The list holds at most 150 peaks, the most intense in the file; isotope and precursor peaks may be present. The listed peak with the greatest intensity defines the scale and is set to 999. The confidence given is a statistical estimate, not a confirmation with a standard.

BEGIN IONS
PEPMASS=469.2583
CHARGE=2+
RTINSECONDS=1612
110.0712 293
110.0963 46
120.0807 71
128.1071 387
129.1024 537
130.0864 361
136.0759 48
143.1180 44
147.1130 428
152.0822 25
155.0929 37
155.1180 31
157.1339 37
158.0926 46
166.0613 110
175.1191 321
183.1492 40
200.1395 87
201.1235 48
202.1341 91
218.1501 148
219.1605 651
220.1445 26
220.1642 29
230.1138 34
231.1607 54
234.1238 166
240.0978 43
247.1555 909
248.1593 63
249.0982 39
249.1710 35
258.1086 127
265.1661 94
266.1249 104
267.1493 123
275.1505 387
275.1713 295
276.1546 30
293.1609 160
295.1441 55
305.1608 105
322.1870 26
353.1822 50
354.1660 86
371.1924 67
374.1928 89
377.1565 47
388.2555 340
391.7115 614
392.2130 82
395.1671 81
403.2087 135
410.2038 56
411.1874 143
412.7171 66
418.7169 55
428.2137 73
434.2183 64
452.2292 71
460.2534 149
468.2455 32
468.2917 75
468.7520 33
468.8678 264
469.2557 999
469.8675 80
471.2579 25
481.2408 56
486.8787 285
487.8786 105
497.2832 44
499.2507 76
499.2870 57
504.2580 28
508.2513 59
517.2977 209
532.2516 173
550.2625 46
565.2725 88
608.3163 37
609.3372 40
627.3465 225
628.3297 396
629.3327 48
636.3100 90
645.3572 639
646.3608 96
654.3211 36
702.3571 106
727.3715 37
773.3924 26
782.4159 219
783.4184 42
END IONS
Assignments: 147.11 y_1 +K; 218.15 y_2 +A; 275.17 y_3 +G; 388.26 y_4 +L; 517.30 y_5 +E; 645.36 y_6 +Q; 782.42 y_7 +H; 391.71 y_7^2+; 293.16 b_2 +(ac)-LH; 550.26 b_4 +QE; 129.10 y_1-H2O; 130.09 y_1-NH3; 200.14 y_2-H2O; 201.12 y_2-NH3; 499.29 y_5-H2O; 627.35 y_6-H2O; 628.33 y_6-NH3; 275.15 b_2-H2O; 403.21 b_3-H2O; 532.25 b_4-H2O; 702.36 b_6-H2O; 773.39 b_7-H2O; 128.11 a_1; 265.17 a_2; 460.25 parent-H2O^2+; 469.26 parent^2+; 230.11 internal-QE-CO; 240.10 internal-QE-H2O; 258.11 internal-QE; 266.12 internal-HQ; 353.18 internal-QEL-H2O; 371.19 internal-QEL; 377.16 internal-HQE-H2O; 395.17 internal-HQE; 428.21 internal-QELG; 508.25 internal-HQEL; 110.07 Imm-H; 276.15 b_2-H2O isotope; 392.21 y_7^2+ isotope; 629.33 y_6-NH3 isotope; 646.36 y_6 isotope; 783.42 y_7 isotope
Likeliest peptide: (ac)-LHQELGAK, confident
PTMs: acetylation on the N-terminus
Monoisotopic mass: 936.5029 Da
Matched intensity: 62%
Source protein: Glycogen debranching enzyme (AGL, P35573)
Taxon: Homo sapiens
Measured neutral mass: 936.502 Da

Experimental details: Organism: Homo sapiens. Sample details: clinical group: histologically normal; time: adult; material: retina; extract: SDS-PAGE gel protein fractionation; method: gel fractionation, LTQ Orbitrap Elite; fraction: 04. The protease used was trypsin. Frag. method: HCD.